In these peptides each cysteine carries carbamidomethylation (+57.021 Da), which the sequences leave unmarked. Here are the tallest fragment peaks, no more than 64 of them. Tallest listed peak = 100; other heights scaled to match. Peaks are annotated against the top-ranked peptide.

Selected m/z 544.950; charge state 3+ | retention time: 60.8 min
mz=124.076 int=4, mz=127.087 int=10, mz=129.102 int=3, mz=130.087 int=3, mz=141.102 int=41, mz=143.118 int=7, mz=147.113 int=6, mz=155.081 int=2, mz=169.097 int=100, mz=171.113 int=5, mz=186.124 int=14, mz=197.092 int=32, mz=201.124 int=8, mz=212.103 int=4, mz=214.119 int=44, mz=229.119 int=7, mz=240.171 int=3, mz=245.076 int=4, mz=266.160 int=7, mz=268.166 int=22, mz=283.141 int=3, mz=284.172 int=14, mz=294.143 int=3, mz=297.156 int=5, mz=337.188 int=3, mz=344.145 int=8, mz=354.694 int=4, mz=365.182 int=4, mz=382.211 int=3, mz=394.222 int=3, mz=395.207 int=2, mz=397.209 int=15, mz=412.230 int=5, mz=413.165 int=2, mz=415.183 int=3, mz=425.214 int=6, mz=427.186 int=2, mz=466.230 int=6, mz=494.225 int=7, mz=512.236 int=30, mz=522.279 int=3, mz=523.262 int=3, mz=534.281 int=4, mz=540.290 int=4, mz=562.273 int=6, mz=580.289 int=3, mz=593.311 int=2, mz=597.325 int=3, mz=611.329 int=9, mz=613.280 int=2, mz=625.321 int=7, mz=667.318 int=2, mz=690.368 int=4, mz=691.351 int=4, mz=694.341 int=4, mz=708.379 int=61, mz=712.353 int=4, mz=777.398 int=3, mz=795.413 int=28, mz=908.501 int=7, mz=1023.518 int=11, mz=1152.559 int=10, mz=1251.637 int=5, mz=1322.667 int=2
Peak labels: 169.097 internal-PA, 708.379 y6+, 214.119 b2+, 141.102 internal-PA-CO, 197.092 b2-NH3+, 512.236 internal-PAVED, 795.413 y7+, 268.166 internal-PAV, 397.209 internal-PAVE, 186.124 a2+, 284.172 y2+, 1023.518 y9+, 1152.559 y10+, 611.329 y5+, 344.145 internal-VED, 201.124 internal-LS, 229.119 internal-VE, 143.118 internal-AV-CO, 625.321 internal-PAVEDL, 908.501 y8+, 266.160 y2-H2O+, 425.214 internal-PAQQ, 562.273 internal-PAQQH, 147.113 y1+, 171.113 internal-AV, 1251.637 y11+, 297.156 internal-PAQ, 412.230 y3+, 245.076 internal-ED, 365.182 b4-NH3+, 354.694 y6++, 212.103 internal-NP, 540.290 y4+, 691.351 y6-NH3+, 130.087 y1-NH3+, 382.211 b4+, 394.222 y3-H2O+, 283.141 internal-NPA, 522.279 y4-H2O+, 294.143 b3-NH3+, 415.183 internal-AVED, 777.398 y7-H2O+, 129.102 y1-H2O+, 523.262 y4-NH3+, 1322.667 y12+, 395.207 y3-NH3+
Top candidate: VNPAVEDLSPAQQHK
Conf.: very high
PTMs: none
Formula: C70H113N21O24
Calculated mass: 1631.8267 Da
From protein: Uncharacterized protein (LtaPh_2206691, A0A640KGV0)
Organism: Leishmania tarentolae
Neutral mass: 1631.828 Da
Stretches of unproven order: V1-N2

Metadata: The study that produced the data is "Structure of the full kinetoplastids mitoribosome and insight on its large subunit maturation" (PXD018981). Organisms in this study: Leishmania tarentolae and Trypanosoma cruzi cruzi. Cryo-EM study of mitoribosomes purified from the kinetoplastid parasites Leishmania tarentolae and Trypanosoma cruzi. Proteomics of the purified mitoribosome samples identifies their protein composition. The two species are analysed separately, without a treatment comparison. Digestion protease: trypsin. For these measurements the instrument was Q Exactive.